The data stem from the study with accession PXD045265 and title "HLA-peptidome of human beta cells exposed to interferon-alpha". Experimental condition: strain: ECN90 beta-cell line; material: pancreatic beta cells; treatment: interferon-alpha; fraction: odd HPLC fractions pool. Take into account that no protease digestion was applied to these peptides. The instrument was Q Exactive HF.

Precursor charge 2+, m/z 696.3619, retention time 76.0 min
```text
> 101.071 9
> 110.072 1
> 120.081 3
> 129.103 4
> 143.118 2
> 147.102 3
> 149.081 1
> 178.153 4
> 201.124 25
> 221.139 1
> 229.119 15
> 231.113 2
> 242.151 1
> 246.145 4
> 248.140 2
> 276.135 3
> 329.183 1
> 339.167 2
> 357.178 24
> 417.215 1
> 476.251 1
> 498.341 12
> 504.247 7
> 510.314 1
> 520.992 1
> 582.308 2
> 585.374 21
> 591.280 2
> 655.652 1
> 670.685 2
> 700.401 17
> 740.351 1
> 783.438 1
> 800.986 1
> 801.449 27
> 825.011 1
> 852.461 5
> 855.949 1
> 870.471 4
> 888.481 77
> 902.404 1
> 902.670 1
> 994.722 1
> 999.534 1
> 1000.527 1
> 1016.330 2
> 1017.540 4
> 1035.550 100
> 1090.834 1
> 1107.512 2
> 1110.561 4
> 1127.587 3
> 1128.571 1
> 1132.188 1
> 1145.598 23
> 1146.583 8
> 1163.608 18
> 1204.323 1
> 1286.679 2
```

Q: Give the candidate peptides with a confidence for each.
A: DLQFSTDSPRLL [99%]

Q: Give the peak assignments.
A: 101.071 imm. Q, 120.081 imm. F, 201.124 a2, 229.119 b2, 242.151 internal LQ, 248.140 internal QF-CO, 276.135 internal QF, 329.183 a3, 339.167 b3-H2O, 357.178 b3, 476.251 a4, 498.341 y4, 504.247 b4, 582.308 y10²⁺, 585.374 y5, 591.280 b5, 700.401 y6, 783.438 y7-H2O, 801.449 y7, 870.471 y8-H2O, 888.481 y8, 1017.540 y9-H2O, 1035.550 y9, 1145.598 y10-H2O, 1146.583 y10-NH3, 1163.608 y10